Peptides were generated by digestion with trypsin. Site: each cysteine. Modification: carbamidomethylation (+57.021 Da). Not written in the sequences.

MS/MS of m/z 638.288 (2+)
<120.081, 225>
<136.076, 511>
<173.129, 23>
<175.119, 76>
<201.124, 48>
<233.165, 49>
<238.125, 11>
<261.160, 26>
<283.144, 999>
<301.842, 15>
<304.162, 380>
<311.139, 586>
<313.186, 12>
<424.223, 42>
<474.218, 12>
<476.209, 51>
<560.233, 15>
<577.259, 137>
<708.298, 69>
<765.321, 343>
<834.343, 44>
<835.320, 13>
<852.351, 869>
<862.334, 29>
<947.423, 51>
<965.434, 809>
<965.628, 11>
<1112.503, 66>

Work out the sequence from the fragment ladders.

Neutral precursor mass: 1274.561 Da, from m/z 638.288 at charge 2+.

y series, read from the C-terminus, beginning at water plus a proton (19.018):
y1 175.119: +156.101 = R
y2 304.162: +129.043 = E
y4 476.209: +172.047 = a gap that may be D + G (this step gives no order)
y5 577.259: +101.050 = T
y6 708.298: +131.039 = M
y7 765.321: +57.023 = G
y8 852.351: +87.030 = S
y9 965.434: +113.083 = L/I
y10 1112.503: +147.069 = F
Step from the last y ion to MH+: 163.07 = Y

b series, read from the N-terminus, starting from a proton (1.007):
b2 311.139: +310.132 = a gap that may be F + Y (this step gives no order)
b3 424.223: +113.084 = L/I

Reading, N- to C-terminus: YFLSGMT(172.047 Da)ER (unresolved stretches are given as masses). Read L as L or I.

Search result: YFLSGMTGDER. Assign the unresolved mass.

GD accounts for the 172.047 gap (calc. 172.048).
Whole peptide: calculated 1274.560 Da, measured 1274.561.

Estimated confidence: almost certain
Interpreted peaks:
  120.081 imm F
  136.076 imm Y
  173.129 int(LS-CO)
  175.119 y1
  201.124 int(LS)
  233.165 int(FL-CO)
  261.160 int(FL)
  283.144 a2
  304.162 y2
  311.139 b2
  424.223 b3
  474.218 y9-H2O²⁺
  476.209 y4
  560.233 y5-NH3
  577.259 y5
  708.298 y6
  765.321 y7
  834.343 y8-H2O
  835.320 y8-NH3
  852.351 y8
  947.423 y9-H2O
  965.434 y9
  1112.503 y10